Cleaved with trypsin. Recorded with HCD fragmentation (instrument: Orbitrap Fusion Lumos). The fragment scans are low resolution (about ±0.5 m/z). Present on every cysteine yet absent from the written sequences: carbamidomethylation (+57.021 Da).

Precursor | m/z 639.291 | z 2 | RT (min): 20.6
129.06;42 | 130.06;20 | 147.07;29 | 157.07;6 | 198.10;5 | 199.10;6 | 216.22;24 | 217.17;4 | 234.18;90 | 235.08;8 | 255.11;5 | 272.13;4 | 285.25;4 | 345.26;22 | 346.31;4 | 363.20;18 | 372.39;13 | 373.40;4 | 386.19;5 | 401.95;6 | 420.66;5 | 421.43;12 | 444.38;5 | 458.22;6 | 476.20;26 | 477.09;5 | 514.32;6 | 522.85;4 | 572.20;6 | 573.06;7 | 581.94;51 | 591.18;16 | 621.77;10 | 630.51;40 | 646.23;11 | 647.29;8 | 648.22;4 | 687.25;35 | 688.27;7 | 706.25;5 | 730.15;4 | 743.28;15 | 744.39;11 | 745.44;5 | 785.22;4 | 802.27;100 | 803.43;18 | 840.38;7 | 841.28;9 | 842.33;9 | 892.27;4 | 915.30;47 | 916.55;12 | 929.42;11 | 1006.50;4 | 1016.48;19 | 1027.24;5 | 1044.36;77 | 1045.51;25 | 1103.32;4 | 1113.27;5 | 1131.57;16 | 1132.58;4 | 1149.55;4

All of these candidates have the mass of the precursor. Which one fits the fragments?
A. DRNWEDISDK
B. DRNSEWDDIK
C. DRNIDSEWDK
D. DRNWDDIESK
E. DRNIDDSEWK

D
Per candidate, the matched b and y ions number 11 for A, 7 for B, 8 for C, 20 for D and 7 for E.

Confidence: firm, 99%
Fragment annotation:
m/z 802.27: b6
m/z 234.18: y2
m/z 1044.36: b8
m/z 581.94: y9^2
m/z 915.30: b7
m/z 129.06: y1-H2O
m/z 630.51: p-H2O^2
m/z 687.25: b5
m/z 147.07: y1
m/z 476.20: y4
m/z 1045.51: b8 M+1
m/z 803.43: b6 M+1
m/z 363.20: y3
m/z 591.18: y5
m/z 1131.57: b9
m/z 572.20: b4
m/z 255.11: b2-NH3
m/z 477.09: y4 M+1
m/z 386.19: b3
m/z 706.25: y6
m/z 785.22: b6-NH3
m/z 272.13: b2
m/z 1006.50: y8
m/z 1132.58: b9 M+1